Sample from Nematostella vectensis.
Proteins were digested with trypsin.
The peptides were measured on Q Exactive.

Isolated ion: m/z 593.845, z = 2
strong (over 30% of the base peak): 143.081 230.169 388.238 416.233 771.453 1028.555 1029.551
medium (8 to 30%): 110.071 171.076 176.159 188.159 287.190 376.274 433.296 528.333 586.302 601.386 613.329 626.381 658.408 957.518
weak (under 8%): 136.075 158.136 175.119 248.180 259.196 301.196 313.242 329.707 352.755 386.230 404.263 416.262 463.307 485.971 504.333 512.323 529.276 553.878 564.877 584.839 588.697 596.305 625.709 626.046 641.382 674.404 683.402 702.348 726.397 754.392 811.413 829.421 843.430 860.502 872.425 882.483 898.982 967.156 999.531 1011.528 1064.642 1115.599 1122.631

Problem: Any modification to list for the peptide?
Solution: Yes: a TMT 6/10/11-plex tag on the N-terminus, oxidation on P3 and a TMT 6/10/11-plex tag on K8.

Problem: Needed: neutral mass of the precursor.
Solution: Mass (neutral) 1185.675 Da, computed as (m/z − 1.00728) × 2.

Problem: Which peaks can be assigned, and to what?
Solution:
mz,ion
376.274,y1 +K[TMT6plex]
433.296,y2 +G
504.333,y3 +A
601.386,y4 +P
301.196,y4^2
658.408,y5 +G
329.707,y5^2
771.453,y6 +P[Oxidation]
386.230,y6^2
287.190,b1 +[TMT6plex]-G
416.233,b2 +E
529.276,b3 +P[Oxidation]
586.302,b4 +G
754.392,b6 +PA
811.413,b7 +G
641.382,y5-NH3
882.483,y7-H2O
259.196,a1
388.238,a2
726.397,a6
584.839,precursor-H2O^2
143.081,P[Oxidation]G-CO internal
171.076,P[Oxidation]G internal
230.169,cleaved tag

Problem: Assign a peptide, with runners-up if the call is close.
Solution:
1. [TMT6plex]-GEP[Oxidation]GPAGK[TMT6plex] (90%)

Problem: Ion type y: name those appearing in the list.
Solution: y1, y2, y3, y4, y5 and y6.

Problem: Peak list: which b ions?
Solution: b1, b2, b3, b4, b6 and b7.

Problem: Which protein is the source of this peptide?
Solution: Collagen IV NC1 domain-containing protein (V9GW22), residues 1091 to 1098; it is shared, with other genes numbering 2.

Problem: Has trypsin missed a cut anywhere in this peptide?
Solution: None.